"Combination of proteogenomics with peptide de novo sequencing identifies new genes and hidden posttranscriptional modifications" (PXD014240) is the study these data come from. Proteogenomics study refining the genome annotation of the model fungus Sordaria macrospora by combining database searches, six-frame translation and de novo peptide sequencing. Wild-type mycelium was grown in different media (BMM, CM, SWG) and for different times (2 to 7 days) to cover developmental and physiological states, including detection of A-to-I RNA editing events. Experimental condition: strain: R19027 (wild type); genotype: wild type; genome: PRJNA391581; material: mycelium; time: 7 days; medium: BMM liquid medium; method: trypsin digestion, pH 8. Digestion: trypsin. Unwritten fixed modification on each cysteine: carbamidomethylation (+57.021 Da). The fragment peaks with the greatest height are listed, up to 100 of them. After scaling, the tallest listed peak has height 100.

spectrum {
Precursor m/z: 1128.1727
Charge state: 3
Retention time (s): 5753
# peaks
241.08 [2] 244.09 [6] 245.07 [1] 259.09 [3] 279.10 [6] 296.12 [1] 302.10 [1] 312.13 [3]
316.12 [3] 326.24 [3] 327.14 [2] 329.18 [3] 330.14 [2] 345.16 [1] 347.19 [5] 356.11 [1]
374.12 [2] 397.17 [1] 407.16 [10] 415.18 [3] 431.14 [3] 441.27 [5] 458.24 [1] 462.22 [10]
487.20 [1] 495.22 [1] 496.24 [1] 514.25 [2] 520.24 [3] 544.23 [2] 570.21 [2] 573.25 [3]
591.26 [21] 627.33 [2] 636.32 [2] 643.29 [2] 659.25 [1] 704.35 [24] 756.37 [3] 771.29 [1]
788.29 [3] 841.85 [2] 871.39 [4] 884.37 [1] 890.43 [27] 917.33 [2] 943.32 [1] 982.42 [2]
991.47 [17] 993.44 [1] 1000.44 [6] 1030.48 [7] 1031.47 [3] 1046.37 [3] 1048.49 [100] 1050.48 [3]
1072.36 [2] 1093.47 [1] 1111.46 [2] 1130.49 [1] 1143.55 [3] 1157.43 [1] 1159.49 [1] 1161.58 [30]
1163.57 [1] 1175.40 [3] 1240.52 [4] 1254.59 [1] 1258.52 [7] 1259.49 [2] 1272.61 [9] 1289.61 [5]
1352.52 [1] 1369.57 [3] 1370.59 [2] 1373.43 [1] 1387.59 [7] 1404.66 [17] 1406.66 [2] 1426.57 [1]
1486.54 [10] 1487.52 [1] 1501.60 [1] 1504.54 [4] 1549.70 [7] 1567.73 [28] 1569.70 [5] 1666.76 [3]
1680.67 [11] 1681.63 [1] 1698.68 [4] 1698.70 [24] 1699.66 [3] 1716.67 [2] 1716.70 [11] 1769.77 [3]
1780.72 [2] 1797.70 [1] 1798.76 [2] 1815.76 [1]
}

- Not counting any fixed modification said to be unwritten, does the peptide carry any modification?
  Yes, it bears deamidation on N4.

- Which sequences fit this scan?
  LVLN(+0.98)GEEDEEEEGGNTVYDQLGTWIEDEAK
Chance of being right: 0.98

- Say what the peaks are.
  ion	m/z
EE-H2O internal	241.08
DQ internal	244.09
ED internal	245.07
EE internal	259.09
YD internal	279.10
N(+0.98)GE internal	302.10
GEE internal	316.12
b3	326.24
GTW-H2O internal	327.14
y3-H2O	329.18
GGNT internal	330.14
GTW internal	345.16
y3	347.19
EED-H2O internal	356.11
EED internal	374.12
YDQ internal	407.16
LN(+0.98)GE internal	415.18
N(+0.98)GEE internal	431.14
b4	441.27
LGTW internal	458.24
y4	462.22
IEDE internal	487.20
y8^2	496.24
YDQL internal	520.24
y5-H2O	573.25
y5	591.26
b6	627.33
y11-H2O^2	636.32
y6	704.35
b7	756.37
b8	871.39
y7	890.43
b9-H2O	982.42
y8	991.47
b9	1000.44
y9-H2O	1030.48
y9-NH3	1031.47
y9	1048.49
y10-H2O	1143.55
y10	1161.58
b11-H2O	1240.52
b11	1258.52
y11-NH3	1272.61
y11	1289.61
b12-H2O	1369.57
b12	1387.59
y12	1404.66
b13-H2O	1426.57
b14	1501.60
y13-H2O	1549.70
y13	1567.73
y14	1666.76
b16-H2O	1698.70
b16-NH3	1699.66
b16	1716.70
b17-NH3	1798.76
b17	1815.76

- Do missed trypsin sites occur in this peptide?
  Missed sites: 0.

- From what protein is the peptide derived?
  W2 domain-containing protein (SMACR_06459, A0A8S8ZMJ6), residues 247 to 276.